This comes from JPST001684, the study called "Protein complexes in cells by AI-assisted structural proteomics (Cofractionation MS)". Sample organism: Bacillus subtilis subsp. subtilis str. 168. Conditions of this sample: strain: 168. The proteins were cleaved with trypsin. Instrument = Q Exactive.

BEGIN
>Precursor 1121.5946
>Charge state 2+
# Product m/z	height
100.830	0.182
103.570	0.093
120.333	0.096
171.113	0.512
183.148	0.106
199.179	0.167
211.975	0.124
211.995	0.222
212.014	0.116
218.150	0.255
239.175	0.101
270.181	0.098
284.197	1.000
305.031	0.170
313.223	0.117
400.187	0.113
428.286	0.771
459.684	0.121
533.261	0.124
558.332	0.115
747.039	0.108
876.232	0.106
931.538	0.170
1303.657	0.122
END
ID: VAILGGGDSAVDWALM[Oxidation]LEPIAK - tentative
Fragment matches:
b2	171.11
y2	218.15
b3	284.20
y3-H2O	313.22
y4	428.29